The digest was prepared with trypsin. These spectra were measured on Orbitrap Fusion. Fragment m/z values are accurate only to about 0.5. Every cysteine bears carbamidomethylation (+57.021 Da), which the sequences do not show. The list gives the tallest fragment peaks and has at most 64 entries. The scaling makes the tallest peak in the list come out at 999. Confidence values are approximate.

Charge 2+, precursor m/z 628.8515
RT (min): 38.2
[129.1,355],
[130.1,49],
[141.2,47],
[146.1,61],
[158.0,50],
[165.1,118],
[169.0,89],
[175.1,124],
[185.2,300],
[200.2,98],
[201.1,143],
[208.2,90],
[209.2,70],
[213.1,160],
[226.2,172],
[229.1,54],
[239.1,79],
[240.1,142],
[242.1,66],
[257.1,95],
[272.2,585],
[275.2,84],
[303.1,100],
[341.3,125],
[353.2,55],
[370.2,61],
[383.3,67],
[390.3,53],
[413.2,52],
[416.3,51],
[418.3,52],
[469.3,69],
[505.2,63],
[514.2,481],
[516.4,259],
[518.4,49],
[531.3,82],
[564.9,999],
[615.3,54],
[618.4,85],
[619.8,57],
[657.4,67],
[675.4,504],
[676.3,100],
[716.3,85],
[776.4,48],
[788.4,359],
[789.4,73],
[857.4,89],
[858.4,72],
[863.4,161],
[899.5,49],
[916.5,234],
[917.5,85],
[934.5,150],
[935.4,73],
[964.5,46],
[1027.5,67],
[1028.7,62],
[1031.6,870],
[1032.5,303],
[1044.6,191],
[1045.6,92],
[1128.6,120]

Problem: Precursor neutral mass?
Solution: The value is 1255.688 Da, the product of (m/z − 1.00728) and 2.

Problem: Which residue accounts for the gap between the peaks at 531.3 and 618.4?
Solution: The distance between the peaks is 87.1, which fits the residue mass of serine (S), 87.0.

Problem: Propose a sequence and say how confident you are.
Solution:
1) VIQQIGSLNER 0.99

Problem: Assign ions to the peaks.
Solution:
675.4	y6
788.4	y7
185.2	a2
916.5	y8
1044.6	y9
213.1	b2
341.3	b3
175.1	y1
676.3	y6 M+1
1045.6	y9 M+1
618.4	y5
917.5	y8 M+1
531.3	y4
789.4	y7 M+1
469.3	b4
1027.5	y9-NH3
657.4	y6-H2O
418.3	y3
158.0	y1-NH3
899.5	y8-NH3

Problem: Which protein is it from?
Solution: Nuclease (MSMEI_0363, I7G300), residues 715 to 725.

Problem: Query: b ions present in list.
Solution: b2, b3 and b4.

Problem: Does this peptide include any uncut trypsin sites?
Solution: Zero missed sites.